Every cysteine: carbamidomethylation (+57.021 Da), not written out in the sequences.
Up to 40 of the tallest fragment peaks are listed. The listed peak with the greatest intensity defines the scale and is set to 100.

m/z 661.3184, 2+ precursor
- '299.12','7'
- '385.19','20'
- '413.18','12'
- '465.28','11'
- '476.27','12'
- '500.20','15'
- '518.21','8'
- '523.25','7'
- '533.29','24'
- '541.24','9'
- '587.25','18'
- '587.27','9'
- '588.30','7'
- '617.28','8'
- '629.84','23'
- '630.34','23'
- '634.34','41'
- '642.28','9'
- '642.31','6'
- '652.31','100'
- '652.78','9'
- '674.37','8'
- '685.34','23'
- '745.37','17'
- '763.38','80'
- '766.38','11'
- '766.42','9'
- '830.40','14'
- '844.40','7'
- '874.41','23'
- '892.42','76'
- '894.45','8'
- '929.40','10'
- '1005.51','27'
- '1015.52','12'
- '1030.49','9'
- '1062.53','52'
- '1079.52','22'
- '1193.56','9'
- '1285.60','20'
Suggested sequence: QMGLEETGTLDK (secure)
PTMs: none | Error: -0.7 ppm | Bond coverage: 8 of 11 | Precursor neutral mass: 1320.622 Da | Residues the ladder does not order: T9-K12
Peak labels: 476.27: y4 | 533.29: y5 | 634.34: y6 | 763.38: y7 | 892.42: y8 | 1005.51: y9 | 1062.53: y10 | 1193.56: y11 | 745.37: y7-H2O | 874.41: y8-H2O | 299.12: b3-H2O | 413.18: b4-NH3 | 541.24: b5-H2O | 929.40: b9-H2O | 652.31: precursor-H2O^2

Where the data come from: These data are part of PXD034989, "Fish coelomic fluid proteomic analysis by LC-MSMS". The proteins had been digested by trypsin. Measured on timsTOF Pro.